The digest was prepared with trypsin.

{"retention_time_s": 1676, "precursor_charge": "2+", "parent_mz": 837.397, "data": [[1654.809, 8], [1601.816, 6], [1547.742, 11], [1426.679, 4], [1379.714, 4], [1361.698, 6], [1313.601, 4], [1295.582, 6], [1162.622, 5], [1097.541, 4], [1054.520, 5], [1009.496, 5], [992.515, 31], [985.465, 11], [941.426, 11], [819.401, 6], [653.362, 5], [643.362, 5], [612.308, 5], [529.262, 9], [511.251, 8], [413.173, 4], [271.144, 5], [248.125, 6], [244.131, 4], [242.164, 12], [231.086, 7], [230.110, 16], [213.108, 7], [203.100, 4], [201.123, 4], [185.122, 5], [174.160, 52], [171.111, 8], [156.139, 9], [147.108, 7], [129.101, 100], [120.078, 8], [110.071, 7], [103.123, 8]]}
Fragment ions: 248.125 y2 +QT; 529.262 b5; 941.426 b9; 1054.520 b10 +L; 1313.601 b13 +GDS; 1426.679 b14 +L; 230.110 y2-H2O; 511.251 b5-H2O; 1295.582 b13-H2O
Top hit: DDVKAPEGELGDSLQT
ID confidence: 90%
Modifications: none; Calculated mass: 1672.7792 Da; Explained intensity: 16%; Bond coverage: 5 of 15; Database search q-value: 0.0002; Termini: one end was not made by the enzyme; Order not shown by the fragments: D1-A5, P6-E9, G11-S13, Q15-T16